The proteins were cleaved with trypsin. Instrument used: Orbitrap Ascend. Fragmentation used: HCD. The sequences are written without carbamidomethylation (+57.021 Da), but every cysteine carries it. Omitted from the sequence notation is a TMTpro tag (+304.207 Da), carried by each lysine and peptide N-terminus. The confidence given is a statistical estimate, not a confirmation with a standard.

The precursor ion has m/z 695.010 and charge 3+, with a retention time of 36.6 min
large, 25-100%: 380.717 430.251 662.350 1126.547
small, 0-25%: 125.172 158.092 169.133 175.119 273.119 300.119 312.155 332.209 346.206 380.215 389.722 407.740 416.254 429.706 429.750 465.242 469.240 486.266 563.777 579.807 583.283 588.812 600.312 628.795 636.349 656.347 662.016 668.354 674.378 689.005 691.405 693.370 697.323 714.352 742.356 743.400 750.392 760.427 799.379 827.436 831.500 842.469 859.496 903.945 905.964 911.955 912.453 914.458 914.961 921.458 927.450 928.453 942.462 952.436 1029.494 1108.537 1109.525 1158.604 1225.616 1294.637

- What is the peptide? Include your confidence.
  RTES[Phospho]VPSDINNPVDR
Certainty: 99%

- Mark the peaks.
  158.09 = y1-NH3; 175.12 = y1; 273.12 = y2-NH3; 300.12 = internal-PSD; 312.16 = internal-PVD; 346.21 = b3^2; 380.72 = b4-H3PO4^2; 429.71 = b4^2; 430.25 = b5-H3PO4^2; 469.24 = y4-NH3; 486.27 = y4; 563.78 = y10^2; 579.81 = b8-H3PO4^2; 583.28 = y5-NH3; 600.31 = y5; 628.80 = b8^2; 636.35 = b9-H3PO4^2; 662.35 = prec-H3PO4^3; 674.38 = b3-NH3; 689.01 = prec-H2O^3; 691.41 = b3; 693.37 = b10-H3PO4^2; 697.32 = y6-NH3; 714.35 = y6; 742.36 = b10^2; 750.39 = b11-H3PO4^2; 760.43 = b4-H3PO4; 799.38 = b11^2; 827.44 = y7; 859.50 = b5-H3PO4; 905.96 = b14-H3PO4^2; 942.46 = y8; 1029.49 = y9; 1108.54 = y10-H2O; 1109.53 = y10-NH3; 1126.55 = y10; 1158.60 = b8-H3PO4; 1225.62 = y11; 1294.64 = y12-H3PO4

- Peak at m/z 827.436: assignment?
  Peak at m/z 827.436, assigned y7: the last 7 residues (INNPVDR), charge 1+.